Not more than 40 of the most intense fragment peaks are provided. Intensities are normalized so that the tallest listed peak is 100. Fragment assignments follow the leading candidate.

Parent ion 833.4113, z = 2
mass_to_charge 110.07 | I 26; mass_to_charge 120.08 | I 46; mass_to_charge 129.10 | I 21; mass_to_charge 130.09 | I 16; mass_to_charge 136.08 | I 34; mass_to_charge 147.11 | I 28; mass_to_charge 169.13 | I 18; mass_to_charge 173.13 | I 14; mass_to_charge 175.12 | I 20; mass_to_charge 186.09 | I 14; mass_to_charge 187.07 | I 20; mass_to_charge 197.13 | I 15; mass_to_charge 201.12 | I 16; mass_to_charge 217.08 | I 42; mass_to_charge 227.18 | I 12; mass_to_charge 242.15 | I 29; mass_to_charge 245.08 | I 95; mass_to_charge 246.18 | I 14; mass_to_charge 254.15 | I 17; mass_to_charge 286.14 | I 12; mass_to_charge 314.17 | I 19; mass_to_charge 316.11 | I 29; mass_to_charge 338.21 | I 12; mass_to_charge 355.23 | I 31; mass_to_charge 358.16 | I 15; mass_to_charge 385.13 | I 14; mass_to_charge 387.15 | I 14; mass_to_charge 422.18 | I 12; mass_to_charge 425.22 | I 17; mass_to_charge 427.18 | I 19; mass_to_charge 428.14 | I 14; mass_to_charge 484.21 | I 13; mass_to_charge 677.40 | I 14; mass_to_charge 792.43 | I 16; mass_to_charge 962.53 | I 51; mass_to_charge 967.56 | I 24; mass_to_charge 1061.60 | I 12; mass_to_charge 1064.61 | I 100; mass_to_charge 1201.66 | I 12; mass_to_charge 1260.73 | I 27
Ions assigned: 147.11 is y1+ +K; 246.18 is y2+ +V; 677.40 is y5+ +LW[+3.9949]Q; 792.43 is y6+ +D; 962.53 is y8+ +GL; 1061.60 is y9+ +V; 245.08 is b2+ +DE; 358.16 is b3+ +L; 129.10 is y1-H2O+; 130.09 is y1-NH3+; 217.08 is a2+; 286.14 is internal GLD
ID: DELC[+57.0215]SVGLDLW[+3.9949]QVK
Match probability: 85%
Other candidates: another sequence or form, probability 15%
Modified residues: carbamidomethylation on C4 and oxidation to kynurenine on W11 | Formula: C72H116N18O25S | Error: +0.0 ppm | Share of listed intensity explained: 35% | Bonds covered: 8 of 13 | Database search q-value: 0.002 | Source protein: Calreticulin (LOC113502294, A0A7E5WGW4) | Location: 309-322 | Organism: Trichoplusia ni | Residues the ladder does not order: D1-E2, C4-S5, G7-L8, L10-Q12

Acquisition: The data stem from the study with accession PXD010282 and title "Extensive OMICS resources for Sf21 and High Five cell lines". Organisms in this study: Spodoptera frugiperda and Trichoplusia ni. The protease here was trypsin. The software merged each recognised isotope cluster into one peak at charge 1.